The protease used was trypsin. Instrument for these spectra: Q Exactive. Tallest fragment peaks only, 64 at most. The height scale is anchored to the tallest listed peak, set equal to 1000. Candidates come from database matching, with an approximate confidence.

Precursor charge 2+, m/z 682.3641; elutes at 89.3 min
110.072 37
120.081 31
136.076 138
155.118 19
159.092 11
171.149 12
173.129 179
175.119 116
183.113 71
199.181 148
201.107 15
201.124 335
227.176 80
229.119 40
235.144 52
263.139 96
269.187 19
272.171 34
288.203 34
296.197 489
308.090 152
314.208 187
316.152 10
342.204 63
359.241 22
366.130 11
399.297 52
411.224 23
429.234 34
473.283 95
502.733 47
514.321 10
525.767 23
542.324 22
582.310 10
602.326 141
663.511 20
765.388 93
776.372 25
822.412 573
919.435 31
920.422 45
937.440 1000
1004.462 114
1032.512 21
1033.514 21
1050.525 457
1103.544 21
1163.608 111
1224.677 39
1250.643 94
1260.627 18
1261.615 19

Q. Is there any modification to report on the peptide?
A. No modification to report.

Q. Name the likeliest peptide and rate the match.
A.
#1 LSLLDGYENALR: secure, 99%

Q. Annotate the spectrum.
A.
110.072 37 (?)
120.081 31 (?)
136.076 138 (Y immonium)
155.118 19 (?)
159.092 11 (?)
171.149 12 (?)
173.129 179 (a2+)
175.119 116 (y1+)
183.113 71 (b2-H2O+)
199.181 148 (LL-CO internal)
201.107 15 (?)
201.124 335 (b2+)
227.176 80 (LL internal)
229.119 40 (LD internal)
235.144 52 (?)
263.139 96 (?)
269.187 19 (?)
272.171 34 (?)
288.203 34 (y2+)
296.197 489 (b3-H2O+)
308.090 152 (?)
314.208 187 (b3+)
316.152 10 (?)
342.204 63 (LLD internal)
359.241 22 (y3+)
366.130 11 (?)
399.297 52 (?)
411.224 23 (?)
429.234 34 (SLLD internal)
473.283 95 (y4+)
502.733 47 (?)
514.321 10 (a5+)
525.767 23 (y9++)
542.324 22 (b5+)
582.310 10 (y10++)
602.326 141 (y5+)
663.511 20 (?)
765.388 93 (y6+)
776.372 25 (?)
822.412 573 (y7+)
919.435 31 (y8-H2O+)
920.422 45 (?)
937.440 1000 (y8+)
1004.462 114 (?)
1032.512 21 (y9-H2O+)
1033.514 21 (y9-H2O+ M+1)
1050.525 457 (y9+)
1103.544 21 (?)
1163.608 111 (y10+)
1224.677 39 (?)
1250.643 94 (y11+)
1260.627 18 (?)
1261.615 19 (?)

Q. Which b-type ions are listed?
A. b2, b3 and b5.

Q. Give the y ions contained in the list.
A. y1, y2, y3, y4, y5, y6, y7, y8, y9, y10 and y11.

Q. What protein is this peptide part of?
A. Blood meal-induced serine protease inhibitor (A0A068EU07, Ixodes scapularis), residues 119 to 130; number of other genes with the same peptide: 1.

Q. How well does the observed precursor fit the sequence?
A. Calculation gives m/z 682.3644, hence an error of -0.5 ppm.